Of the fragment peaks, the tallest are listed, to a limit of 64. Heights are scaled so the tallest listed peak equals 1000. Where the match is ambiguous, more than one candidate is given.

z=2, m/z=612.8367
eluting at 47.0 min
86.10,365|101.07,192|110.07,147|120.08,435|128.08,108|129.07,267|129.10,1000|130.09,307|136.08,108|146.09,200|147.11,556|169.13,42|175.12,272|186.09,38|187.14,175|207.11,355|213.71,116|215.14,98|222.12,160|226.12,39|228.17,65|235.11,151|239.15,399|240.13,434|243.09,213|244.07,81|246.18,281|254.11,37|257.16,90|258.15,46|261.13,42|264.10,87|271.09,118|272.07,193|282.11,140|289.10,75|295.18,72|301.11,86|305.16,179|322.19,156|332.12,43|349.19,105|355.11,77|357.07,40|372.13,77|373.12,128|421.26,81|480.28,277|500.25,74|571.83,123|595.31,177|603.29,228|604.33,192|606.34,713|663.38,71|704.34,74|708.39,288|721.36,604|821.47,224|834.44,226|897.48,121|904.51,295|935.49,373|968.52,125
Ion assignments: 86.10 [immonium L/I]; 101.07 [a(1)]; 120.08 [immonium F]; 129.10 [y(1)-H2O]; 130.09 [y(1)-NH3]; 147.11 [y(1)]; 228.17 [y(2)-H2O]; 239.15 [b(2)-H2O]; 240.13 [b(2)-NH3]; 246.18 [y(2)]; 257.16 [b(2)]; 480.28 [y(4)]; 500.25 [b(4)-NH3]; 595.31 [y(5)]; 604.33 [precursor-NH3++]; 708.39 [y(6)]; 821.47 [y(7)]; 904.51 [y(8)-CH4SO]; 968.52 [y(8)]
ID: QKM[Oxidation]ILDSFVK
Posterior probability: 99%
Other candidates: none
Formula: C55H93N13O16S | Theoretical neutral mass: 1223.6584 Da | Explained intensity: 46% | Source protein: Alpha-2-macroglobulin (DPMN_107739, A0A9D4K7I7) | Residues: 1687-1696 | Neutral mass: 1223.659 Da | Order not fixed by the main ion series: Q1-K2, S7-F8
Another precursor seems to contribute: QC[Carbamidomethyl]TIDGQVFR/2 at m/z 612.30, with 175.12 [y(1)]; 289.10 [b(2)]; 322.19 [y(2)]; 421.26 [y(3)]; 606.34 [y(5)]; 721.36 [y(6)]; 834.44 [y(7)]; 935.49 [y(8)]

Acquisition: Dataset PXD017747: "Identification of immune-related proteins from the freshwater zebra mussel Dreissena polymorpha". The sample was taken from Dreissena polymorpha. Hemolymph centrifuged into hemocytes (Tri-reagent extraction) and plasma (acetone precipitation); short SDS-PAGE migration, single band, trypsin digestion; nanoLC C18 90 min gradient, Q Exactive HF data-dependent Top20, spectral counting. Cleavage enzyme: trypsin. MS used: Q Exactive HF.